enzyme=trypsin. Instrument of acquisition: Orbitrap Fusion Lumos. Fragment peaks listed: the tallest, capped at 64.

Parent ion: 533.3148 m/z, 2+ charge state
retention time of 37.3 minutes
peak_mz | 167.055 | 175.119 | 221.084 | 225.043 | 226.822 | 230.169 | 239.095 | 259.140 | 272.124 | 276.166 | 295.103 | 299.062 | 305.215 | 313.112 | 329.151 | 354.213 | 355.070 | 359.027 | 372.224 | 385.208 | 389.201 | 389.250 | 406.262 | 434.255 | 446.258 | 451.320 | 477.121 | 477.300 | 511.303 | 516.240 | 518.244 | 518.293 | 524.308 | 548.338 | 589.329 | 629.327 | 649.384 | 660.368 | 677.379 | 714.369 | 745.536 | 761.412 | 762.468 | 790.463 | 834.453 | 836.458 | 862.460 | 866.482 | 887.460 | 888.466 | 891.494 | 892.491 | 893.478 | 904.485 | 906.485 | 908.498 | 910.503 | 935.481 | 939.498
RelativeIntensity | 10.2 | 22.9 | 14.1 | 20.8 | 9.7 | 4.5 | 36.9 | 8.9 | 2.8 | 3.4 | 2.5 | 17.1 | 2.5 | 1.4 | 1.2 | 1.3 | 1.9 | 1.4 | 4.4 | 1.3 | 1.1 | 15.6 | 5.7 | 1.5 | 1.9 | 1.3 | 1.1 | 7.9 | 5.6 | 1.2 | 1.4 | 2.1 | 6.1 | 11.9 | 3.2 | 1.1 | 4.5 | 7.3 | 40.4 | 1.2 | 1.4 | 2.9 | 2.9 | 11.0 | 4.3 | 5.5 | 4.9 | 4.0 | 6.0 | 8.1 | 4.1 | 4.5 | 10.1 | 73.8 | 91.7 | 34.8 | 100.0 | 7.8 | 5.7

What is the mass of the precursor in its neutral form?
Neutral mass: 1064.615 Da; formula: (m/z − 1.00728) × 2.

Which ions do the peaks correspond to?
175.119 → y1
259.140 → y2-NH3
272.124 → internal AAE
276.166 → y2
305.215 → whole tag
372.224 → y3-NH3
385.208 → internal AAEL
389.250 → y3
406.262 → b1
477.300 → b2
518.293 → y4
524.308 → parent-H2O++
548.338 → b3
589.329 → y5
649.384 → a4
660.368 → y6
677.379 → b4
762.468 → a5
790.463 → b5

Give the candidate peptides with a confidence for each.
[TMTpro]-TAAELTR (prob. 0.99)

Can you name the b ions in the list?
b1, b2, b3, b4 and b5.

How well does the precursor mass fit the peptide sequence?
Error 0.0 ppm vs. calculated m/z 533.3148.

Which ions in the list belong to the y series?
y1, y2, y3, y4, y5 and y6.

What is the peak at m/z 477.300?
Peak at m/z 477.300, assigned b2: the first 2 residues (TA), charge 1+.